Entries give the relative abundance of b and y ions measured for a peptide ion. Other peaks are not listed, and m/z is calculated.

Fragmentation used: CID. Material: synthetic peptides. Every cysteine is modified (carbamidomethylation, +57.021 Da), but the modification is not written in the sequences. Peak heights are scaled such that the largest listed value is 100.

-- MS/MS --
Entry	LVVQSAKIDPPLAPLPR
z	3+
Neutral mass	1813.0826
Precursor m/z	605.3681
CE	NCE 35
|m/z|RA [%]|Annotation|
|:-:|:-:|:-:|
|1332.789|1|b13|
|1287.778|1|y12|
|1261.751|1|b12|
|1148.667|1|b11|
|1088.646|1|y10|
|1051.615|2|b10|
|975.562|1|y9|
|954.562|44|b9|
|860.535|17|y8|
|851.007|1|y16^2+|
|839.535|7|b8|
|820.493|1|b16^2+|
|801.472|47|y15^2+|
|763.482|20|y7|
|751.938|22|y14^2+|
|726.451|2|b7|
|715.424|1|b14^2+|
|687.909|15|y13^2+|
|666.898|55|b13^2+|
|644.393|7|y12^2+|
|631.379|8|b12^2+|
|608.874|1|y11^2+|
|598.356|2|b6|
|574.837|9|b11^2+|
|553.346|19|y5|
|544.827|1|y10^2+|
|527.319|4|b5|
|526.311|15|b10^2+|
|488.285|8|y9^2+|
|482.309|49|y4|
|477.785|25|b9^2+|
|440.287|3|b4|
|430.771|100|y8^2+|
|420.271|1|b8^2+|
|385.256|1|y3|
|382.245|9|y7^2+|
|363.729|1|b7^2+|
|312.228|4|b3|
|277.176|2|y5^2+|
|272.172|1|y2|
|241.658|4|y4^2+|
|213.160|7|b2|
|175.119|1|y1|

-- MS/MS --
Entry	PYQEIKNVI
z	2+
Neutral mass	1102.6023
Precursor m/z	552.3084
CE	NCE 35
|m/z|RA [%]|Annotation|
|:-:|:-:|:-:|
|1006.557|4|y8|
|972.515|12|b8|
|873.446|9|b7|
|843.493|20|y7|
|759.404|14|b6|
|715.435|12|y6|
|631.309|45|b5|
|586.392|16|y5|
|518.225|25|b4|
|503.782|1|y8^2+|
|486.761|57|b8^2+|
|473.308|100|y4|
|437.227|8|b7^2+|
|422.250|2|y7^2+|
|389.182|15|b3|
|380.205|1|b6^2+|
|358.221|1|y6^2+|
|345.213|2|y3|
|261.123|11|b2|
|237.158|1|y4^2+|
|231.170|3|y2|

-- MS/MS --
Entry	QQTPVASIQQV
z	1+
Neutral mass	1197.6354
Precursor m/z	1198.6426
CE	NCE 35
|m/z|RA [%]|Annotation|
|:-:|:-:|:-:|
|1081.564|33|b10|
|1070.584|1|y10|
|953.505|18|b9|
|942.525|43|y9|
|841.478|100|y8|
|825.446|31|b8|
|744.425|1|y7|
|712.362|5|b7|
|645.357|20|y6|
|625.330|9|b6|
|574.320|10|y5|
|554.293|5|b5|
|487.287|3|y4|
|455.225|1|b4|
|374.203|4|y3|
|358.172|1|b3|

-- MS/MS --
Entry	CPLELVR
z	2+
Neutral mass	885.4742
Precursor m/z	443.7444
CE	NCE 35
|m/z|RA [%]|Annotation|
|:-:|:-:|:-:|
|726.451|23|y6|
|712.370|10|b6|
|629.398|97|y5|
|613.301|6|b5|
|516.314|86|y4|
|500.217|17|b4|
|387.271|100|y3|
|371.175|48|b3|
|363.729|59|y6^2+|
|315.203|10|y5^2+|
|274.187|40|y2|
|258.091|17|b2|
|175.119|23|y1|

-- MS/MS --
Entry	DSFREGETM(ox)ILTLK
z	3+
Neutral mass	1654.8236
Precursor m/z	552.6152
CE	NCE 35
|m/z|RA [%]|Annotation|
|:-:|:-:|:-:|
|1182.510|1|b10|
|1150.602|1|y10|
|1069.426|5|b9|
|1021.560|1|y9|
|964.538|1|y8|
|922.390|5|b8|
|835.496|24|y7|
|821.342|23|b7|
|770.906|4|y13^2+|
|755.366|5|b13^2+|
|734.448|21|y6|
|727.390|100|y12^2+|
|698.824|9|b12^2+|
|692.300|7|b6|
|653.855|21|y11^2+|
|648.300|35|b11^2+|
|635.278|6|b5|
|591.758|20|b10^2+|
|587.413|44|y5|
|575.805|3|y10^2+|
|535.216|47|b9^2+|
|511.284|4|y9^2+|
|506.236|12|b4|
|474.329|42|y4|
|461.699|17|b8^2+|
|418.252|52|y7^2+|
|411.175|12|b7^2+|
|367.728|11|y6^2+|
|361.245|33|y3|
|350.135|1|b3|
|346.654|3|b6^2+|
|318.143|1|b5^2+|
|294.210|4|y5^2+|
|260.197|8|y2|
|203.066|8|b2|
|181.126|1|y3^2+|

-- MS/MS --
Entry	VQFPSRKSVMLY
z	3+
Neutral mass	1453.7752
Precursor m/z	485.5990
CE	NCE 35
|m/z|RA [%]|Annotation|
|:-:|:-:|:-:|
|1080.587|1|y9|
|1029.584|1|b9|
|983.534|1|y8|
|843.484|1|b7|
|740.401|1|y6|
|715.389|1|b6|
|678.361|9|y11^2+|
|637.358|10|b11^2+|
|614.331|100|y10^2+|
|612.306|1|y5|
|580.816|2|b10^2+|
|559.287|1|b5|
|540.797|6|y9^2+|
|525.274|1|y4|
|515.296|1|b9^2+|
|492.271|1|y8^2+|
|472.255|1|b4|
|465.761|1|b8^2+|
|448.755|1|y7^2+|
|422.245|1|b7^2+|
|375.203|3|b3|
|370.704|1|y6^2+|
|358.198|1|b6^2+|
|295.165|1|y2|
|228.134|10|b2|
|182.081|5|y1|

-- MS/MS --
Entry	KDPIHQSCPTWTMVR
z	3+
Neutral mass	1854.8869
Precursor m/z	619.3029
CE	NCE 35
|m/z|RA [%]|Annotation|
|:-:|:-:|:-:|
|1402.635|1|y11|
|1265.577|2|y10|
|1164.547|1|b10|
|1137.518|7|y9|
|1063.499|6|b9|
|1050.486|7|y8|
|966.446|17|b8|
|890.455|51|y7|
|864.403|43|y14^2+|
|841.395|12|b14^2+|
|806.890|100|y13^2+|
|793.403|17|y6|
|791.861|18|b13^2+|
|758.363|9|y12^2+|
|726.340|12|b12^2+|
|719.383|19|b6|
|701.821|24|y11^2+|
|692.355|57|y5|
|675.817|11|b11^2+|
|633.292|8|y10^2+|
|591.325|51|b5|
|569.263|25|y9^2+|
|532.253|18|b9^2+|
|525.747|20|y8^2+|
|506.276|40|y4|
|483.727|28|b8^2+|
|454.266|10|b4|
|445.731|20|y7^2+|
|405.228|11|y3|
|403.711|9|b7^2+|
|397.205|6|y6^2+|
|360.195|16|b6^2+|
|346.681|16|y5^2+|
|341.182|8|b3|
|296.166|3|b5^2+|
|274.187|5|y2|
|253.641|4|y4^2+|
|244.129|15|b2|
|203.118|1|y3^2+|
|175.119|4|y1|

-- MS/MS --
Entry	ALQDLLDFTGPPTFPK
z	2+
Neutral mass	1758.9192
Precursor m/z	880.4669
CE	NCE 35
|m/z|RA [%]|Annotation|
|:-:|:-:|:-:|
|1613.821|1|b15|
|1575.805|1|y14|
|1516.768|26|b14|
|1447.747|3|y13|
|1369.700|16|b13|
|1332.720|4|y12|
|1219.636|22|y11|
|1171.599|2|b11|
|1106.552|40|y10|
|1074.547|48|b10|
|1017.525|34|b9|
|991.525|21|y9|
|916.477|17|b8|
|844.456|33|y8|
|788.406|7|y14^2+|
|769.409|9|b7|
|743.409|58|y7|
|724.377|1|y13^2+|
|686.387|100|y6|
|654.382|12|b6|
|610.322|5|y11^2+|
|589.334|2|y5|
|541.298|6|b5|
|496.266|1|y9^2+|
|492.282|1|y4|
|428.214|1|b4|
|391.234|7|y3|
|313.187|2|b3|